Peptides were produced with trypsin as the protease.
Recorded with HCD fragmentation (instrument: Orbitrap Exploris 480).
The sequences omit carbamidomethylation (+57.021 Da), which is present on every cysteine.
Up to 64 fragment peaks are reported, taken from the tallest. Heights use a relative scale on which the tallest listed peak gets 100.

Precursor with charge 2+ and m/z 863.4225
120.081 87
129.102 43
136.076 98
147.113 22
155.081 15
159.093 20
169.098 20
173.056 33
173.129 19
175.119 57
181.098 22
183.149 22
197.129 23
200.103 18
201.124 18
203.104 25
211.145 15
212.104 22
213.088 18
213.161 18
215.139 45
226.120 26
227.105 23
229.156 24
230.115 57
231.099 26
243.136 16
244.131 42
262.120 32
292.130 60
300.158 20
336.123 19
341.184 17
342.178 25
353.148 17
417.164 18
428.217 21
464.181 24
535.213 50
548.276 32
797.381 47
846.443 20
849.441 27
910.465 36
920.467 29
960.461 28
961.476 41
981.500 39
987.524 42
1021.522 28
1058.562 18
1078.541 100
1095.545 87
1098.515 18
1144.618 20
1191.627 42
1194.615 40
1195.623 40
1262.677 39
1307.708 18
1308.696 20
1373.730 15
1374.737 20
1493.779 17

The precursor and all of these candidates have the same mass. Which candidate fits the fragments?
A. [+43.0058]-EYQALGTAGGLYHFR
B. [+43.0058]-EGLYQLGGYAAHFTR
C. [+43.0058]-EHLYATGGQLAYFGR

Candidate A.

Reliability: 90%
Fragment assignments:
| m/z | ion |
|---|---|
| 120.081 | imm F |
| 136.076 | imm Y |
| 173.056 | b1 |
| 175.119 | y1 |
| 212.104 | GTA-H2O internal |
| 230.115 | GTA internal |
| 336.123 | b2 |
| 464.181 | b3 |
| 535.213 | b4 |
| 849.441 | y7 |
| 920.467 | y8 |
| 1021.522 | y9 |
| 1078.541 | y10 |
| 1191.627 | y11 |
| 1262.677 | y12 |